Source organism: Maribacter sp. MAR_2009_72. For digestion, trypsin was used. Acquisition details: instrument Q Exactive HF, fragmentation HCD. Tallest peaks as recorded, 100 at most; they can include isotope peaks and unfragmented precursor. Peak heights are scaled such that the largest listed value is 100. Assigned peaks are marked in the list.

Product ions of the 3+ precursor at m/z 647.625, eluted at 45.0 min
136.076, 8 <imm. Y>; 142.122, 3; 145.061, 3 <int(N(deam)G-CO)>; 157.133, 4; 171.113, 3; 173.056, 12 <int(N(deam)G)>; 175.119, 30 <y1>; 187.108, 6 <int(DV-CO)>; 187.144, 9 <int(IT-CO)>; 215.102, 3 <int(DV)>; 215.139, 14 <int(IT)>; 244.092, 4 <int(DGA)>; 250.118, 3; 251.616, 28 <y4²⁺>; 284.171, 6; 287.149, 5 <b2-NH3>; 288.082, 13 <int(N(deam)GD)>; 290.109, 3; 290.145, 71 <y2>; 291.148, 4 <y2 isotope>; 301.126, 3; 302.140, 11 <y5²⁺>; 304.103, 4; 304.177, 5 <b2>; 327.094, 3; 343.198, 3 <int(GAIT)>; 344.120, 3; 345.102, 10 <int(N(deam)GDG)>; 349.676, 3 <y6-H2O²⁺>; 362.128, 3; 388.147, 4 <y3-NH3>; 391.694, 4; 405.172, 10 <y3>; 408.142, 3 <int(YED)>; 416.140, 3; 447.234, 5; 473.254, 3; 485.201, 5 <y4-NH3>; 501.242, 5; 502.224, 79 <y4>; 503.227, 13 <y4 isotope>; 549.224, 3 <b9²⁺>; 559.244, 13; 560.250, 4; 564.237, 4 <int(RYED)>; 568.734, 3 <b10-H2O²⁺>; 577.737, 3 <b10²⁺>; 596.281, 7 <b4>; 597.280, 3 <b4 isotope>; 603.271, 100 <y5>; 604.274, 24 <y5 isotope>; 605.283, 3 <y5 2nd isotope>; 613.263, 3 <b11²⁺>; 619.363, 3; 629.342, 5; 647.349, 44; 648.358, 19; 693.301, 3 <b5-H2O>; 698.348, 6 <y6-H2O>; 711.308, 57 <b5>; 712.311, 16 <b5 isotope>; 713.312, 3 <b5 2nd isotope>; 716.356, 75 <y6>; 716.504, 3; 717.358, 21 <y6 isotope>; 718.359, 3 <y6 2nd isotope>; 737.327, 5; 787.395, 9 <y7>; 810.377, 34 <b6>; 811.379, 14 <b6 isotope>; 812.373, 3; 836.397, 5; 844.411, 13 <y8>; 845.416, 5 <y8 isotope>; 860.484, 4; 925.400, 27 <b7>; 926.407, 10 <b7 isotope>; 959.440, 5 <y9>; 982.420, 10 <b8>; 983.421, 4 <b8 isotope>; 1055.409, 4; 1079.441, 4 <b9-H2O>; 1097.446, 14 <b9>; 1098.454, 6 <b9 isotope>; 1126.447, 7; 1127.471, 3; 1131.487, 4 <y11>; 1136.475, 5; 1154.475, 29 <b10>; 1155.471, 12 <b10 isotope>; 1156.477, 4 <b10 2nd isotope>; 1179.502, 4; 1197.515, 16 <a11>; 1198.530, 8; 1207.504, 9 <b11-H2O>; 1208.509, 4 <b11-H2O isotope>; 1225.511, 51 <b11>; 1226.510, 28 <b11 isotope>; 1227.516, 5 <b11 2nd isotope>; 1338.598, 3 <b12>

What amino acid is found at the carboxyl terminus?
Arginine (R).

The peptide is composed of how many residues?
It has 17 residues.

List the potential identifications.
FRYEDVN(deam)GDGAITPDDR (99%)

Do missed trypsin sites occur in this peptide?
Count: 1. Location: after R2.